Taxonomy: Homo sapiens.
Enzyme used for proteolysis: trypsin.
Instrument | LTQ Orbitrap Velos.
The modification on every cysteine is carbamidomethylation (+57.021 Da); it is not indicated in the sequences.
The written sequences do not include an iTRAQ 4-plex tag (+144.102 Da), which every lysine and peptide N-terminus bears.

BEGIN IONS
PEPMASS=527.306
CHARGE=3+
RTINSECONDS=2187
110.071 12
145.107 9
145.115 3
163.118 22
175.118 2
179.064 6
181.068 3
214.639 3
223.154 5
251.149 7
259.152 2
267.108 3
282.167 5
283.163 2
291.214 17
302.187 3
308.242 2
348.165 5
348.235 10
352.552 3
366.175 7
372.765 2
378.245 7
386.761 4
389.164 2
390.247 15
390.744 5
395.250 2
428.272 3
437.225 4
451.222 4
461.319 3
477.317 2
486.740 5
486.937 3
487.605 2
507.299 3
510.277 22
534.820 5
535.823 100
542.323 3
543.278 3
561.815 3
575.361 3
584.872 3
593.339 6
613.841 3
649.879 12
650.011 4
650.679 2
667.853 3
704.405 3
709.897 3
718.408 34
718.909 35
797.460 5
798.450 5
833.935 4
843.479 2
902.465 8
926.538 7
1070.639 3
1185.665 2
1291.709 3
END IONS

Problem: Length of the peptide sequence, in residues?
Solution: 11 residues in total.

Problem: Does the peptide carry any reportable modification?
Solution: No, there is none to report.

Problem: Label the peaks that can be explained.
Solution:
y(1) +K 291.214
y(2) +G 348.235
y(3) +L 461.319
y(4) +N 575.361
y(5) +E 704.405
y(8) +PIR 1070.639
y(8)++ 535.823
y(9) +D 1185.665
y(9)++ 593.339
y(10)++ +L 649.879
b(1) +H 282.167
b(2) +L 395.250
b(3) +D 510.277
y(6)-NH3 843.479
H immonium 110.071
tag ion 145.107

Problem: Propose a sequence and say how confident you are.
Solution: HLDPIRENLGK (confidence 0.99)

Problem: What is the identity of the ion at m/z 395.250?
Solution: The peak at m/z 395.250 is the ion b(2), which here means the first 2 residues (HL), charge 1+.

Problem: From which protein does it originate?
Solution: Receptor-interacting serine/threonine-protein kinase 1 (RIPK1, Q13546), residues 586 to 596.

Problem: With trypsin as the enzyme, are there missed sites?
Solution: Cleavage did not occur after R6; the total is 1.